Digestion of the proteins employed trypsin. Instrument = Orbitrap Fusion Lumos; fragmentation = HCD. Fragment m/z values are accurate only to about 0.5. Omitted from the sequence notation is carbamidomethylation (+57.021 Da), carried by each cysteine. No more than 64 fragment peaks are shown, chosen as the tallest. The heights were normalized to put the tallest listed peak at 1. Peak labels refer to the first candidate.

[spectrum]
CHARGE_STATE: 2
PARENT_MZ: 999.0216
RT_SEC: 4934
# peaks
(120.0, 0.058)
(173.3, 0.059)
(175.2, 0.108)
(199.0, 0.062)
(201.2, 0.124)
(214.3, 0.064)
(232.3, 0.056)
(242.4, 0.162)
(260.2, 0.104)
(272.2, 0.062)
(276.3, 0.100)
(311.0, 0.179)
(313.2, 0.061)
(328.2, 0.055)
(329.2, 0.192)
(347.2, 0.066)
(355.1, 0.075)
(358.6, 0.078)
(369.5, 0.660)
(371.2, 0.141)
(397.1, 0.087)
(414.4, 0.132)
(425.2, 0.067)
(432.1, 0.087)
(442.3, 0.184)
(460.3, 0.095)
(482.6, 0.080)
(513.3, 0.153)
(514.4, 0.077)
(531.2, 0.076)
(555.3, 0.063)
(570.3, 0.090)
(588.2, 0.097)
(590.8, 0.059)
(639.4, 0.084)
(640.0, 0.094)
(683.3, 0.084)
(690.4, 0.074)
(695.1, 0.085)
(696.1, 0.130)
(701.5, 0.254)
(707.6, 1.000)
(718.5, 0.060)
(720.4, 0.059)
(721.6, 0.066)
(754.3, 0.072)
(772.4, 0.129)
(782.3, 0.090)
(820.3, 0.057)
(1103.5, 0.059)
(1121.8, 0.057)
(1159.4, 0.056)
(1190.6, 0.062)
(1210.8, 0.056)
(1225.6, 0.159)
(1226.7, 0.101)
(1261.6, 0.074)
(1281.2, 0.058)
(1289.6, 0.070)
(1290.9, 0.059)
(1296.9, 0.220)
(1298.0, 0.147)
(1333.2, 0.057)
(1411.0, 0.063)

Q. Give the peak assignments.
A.
175.2: y1
272.2: y2
369.5: y3
482.6: y4
707.6: y6
1225.6: y10
1296.9: y11
173.3: b2
260.2: b3
347.2: b4
460.3: b5
588.2: b6
701.5: b7
772.4: b8
1290.9: b12
690.4: y6-NH3
640.0: y11-H2O^2
242.4: b3-H2O
329.2: b4-H2O
442.3: b5-H2O
570.3: b6-H2O
683.3: b7-H2O
754.3: b8-H2O
232.3: a3
432.1: a5
120.0: immonium F
1226.7: y10 iso1
1298.0: y11 iso1

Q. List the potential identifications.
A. DGSSIQIAFEEIPQLPPR
Certainty: secure
Other contenders: none close

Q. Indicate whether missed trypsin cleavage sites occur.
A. None present.

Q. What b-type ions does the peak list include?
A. b2, b3, b4, b5, b6, b7, b8 and b12.

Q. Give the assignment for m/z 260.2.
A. m/z 260.2 is labelled b3, which refers to the first 3 residues (DGS), charge 1+.